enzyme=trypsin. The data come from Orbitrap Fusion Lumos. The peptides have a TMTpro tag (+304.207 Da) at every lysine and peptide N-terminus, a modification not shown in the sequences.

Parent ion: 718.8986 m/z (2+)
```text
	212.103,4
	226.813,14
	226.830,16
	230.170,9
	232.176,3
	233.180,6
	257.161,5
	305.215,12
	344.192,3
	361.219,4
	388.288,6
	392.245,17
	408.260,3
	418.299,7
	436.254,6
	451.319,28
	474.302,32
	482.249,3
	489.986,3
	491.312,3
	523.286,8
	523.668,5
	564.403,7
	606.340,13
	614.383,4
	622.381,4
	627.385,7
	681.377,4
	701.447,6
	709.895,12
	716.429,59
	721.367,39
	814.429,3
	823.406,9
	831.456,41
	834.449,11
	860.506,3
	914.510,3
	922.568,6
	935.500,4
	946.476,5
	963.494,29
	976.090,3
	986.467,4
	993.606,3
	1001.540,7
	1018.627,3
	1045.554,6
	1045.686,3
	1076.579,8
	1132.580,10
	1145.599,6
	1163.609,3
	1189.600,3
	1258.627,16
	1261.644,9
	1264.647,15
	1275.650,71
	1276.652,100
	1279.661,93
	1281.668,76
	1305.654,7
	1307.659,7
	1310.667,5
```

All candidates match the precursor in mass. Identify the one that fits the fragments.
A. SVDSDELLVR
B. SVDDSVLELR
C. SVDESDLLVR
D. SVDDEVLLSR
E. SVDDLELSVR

Answer: E
b and y ion matches: 8 for A, 9 for B, 8 for C, 9 for D and 14 for E.

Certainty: 0.99
Matched peaks: 716.429 (y6+) | 831.456 (y7+) | 721.367 (b4+) | 474.302 (y4+) | 963.494 (b6+) | 392.245 (b1+) | 606.340 (b3+) | 709.895 (parent-H2O++) | 305.215 (tag ion) | 834.449 (b5+) | 1076.579 (b7+) | 1145.599 (b8-H2O+) | 1045.554 (y9+) | 257.161 (y2-NH3+) | 946.476 (y8+) | 361.219 (y3+) | 935.500 (a6+) | 1163.609 (b8+) | 814.429 (y7-NH3+) | 491.312 (b2+) | 344.192 (y3-NH3+)